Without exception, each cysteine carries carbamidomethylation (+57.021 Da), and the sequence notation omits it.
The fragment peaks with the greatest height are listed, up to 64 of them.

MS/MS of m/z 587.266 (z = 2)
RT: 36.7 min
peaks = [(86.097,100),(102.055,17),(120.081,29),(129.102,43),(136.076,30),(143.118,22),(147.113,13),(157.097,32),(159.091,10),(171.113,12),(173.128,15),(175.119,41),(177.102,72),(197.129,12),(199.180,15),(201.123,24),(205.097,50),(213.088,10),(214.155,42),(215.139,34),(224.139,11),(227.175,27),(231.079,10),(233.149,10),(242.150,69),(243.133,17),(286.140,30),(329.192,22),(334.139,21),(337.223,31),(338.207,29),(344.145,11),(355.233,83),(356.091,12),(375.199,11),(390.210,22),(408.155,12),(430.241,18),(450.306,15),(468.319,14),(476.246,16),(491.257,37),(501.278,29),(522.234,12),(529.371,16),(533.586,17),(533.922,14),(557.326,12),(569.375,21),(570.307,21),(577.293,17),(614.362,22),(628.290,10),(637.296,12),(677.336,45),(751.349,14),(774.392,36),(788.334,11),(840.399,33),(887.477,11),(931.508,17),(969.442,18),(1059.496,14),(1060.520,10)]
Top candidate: GFEYWTGGTR
Match confidence: very likely
Modifications: none
From protein: C-type lectin domain-containing protein (PSYICH_LOCUS14281, A0A9P0D938)
Protein positions: 126-135
Organism: Psylliodes chrysocephalus
Residues whose order the peaks leave open: G1-F2, G7-T9
Peak identities: {"y1 +R": 175.119, "y4 +GGT": 390.210, "y5 +T": 491.257, "y6 +W": 677.336, "y7 +Y": 840.399, "y8 +E": 969.442, "b2 +GF": 205.097, "b3 +E": 334.139, "a2": 177.102, "E immonium": 102.055, "F immonium": 120.081, "Y immonium": 136.076, "W immonium": 159.091}
Probable second peptide in the scan: GVEICIATPGR [z=2] - b2 157.097, b3 286.140, y3 329.192, y4 430.241, y5 501.278, y6 614.362, y7 774.392, y8 887.477

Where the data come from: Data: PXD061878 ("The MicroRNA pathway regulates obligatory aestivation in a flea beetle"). Taxon: Psylliodes chrysocephalus. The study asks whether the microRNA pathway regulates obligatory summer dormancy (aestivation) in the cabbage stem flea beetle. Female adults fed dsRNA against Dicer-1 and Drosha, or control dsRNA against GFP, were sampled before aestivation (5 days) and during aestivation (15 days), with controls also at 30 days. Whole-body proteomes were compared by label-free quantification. Sample conditions: material: whole body, adult females (pool of 4). Protease: trypsin. Peptides were fragmented with HCD and the spectra were recorded on Q Exactive.